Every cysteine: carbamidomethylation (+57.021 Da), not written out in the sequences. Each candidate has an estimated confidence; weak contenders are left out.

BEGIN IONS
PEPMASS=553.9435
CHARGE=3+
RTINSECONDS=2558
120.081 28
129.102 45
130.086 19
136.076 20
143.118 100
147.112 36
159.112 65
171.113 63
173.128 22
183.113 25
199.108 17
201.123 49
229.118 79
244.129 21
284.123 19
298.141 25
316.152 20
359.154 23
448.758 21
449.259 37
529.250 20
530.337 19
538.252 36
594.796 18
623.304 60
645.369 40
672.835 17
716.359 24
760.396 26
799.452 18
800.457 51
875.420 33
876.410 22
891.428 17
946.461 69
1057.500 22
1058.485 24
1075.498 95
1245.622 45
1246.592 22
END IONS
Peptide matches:
1. LDSVGIEADDDRLNK (99%)
Modifications: none; Mass error: -1.5 ppm; Share of listed intensity explained: 73%; Protein match: Large ribosomal subunit protein P2 (RPLP2, P05387); Position in protein: 27-41; Taxon: Homo sapiens; Measured neutral mass: 1658.809 Da
Interpreted peaks: 147.112 is y1; 530.337 is y4; 645.369 is y5; 760.396 is y6; 875.420 is y7; 946.461 is y8; 1075.498 is y9; 538.252 is y9++; 594.796 is y10++; 1245.622 is y11; 623.304 is y11++; 672.835 is y12++; 716.359 is y13++; 229.118 is b2; 316.152 is b3; 129.102 is y1-H2O; 130.086 is y1-NH3; 244.129 is y2-NH3; 1057.500 is y9-H2O; 1058.485 is y9-NH3; 529.250 is y9-H2O++; 298.141 is b3-H2O; 201.123 is a2; 143.118 is int GI-CO; 171.113 is int GI; 359.154 is int DSVG

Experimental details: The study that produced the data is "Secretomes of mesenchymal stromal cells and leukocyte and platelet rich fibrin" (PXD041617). Sample: Homo sapiens. Sample details: material: L-PRF conditioned medium; extract: conditioned medium, 3 kDa ultrafiltration. Protease: trypsin. Acquisition: HCD on LTQ Orbitrap Elite.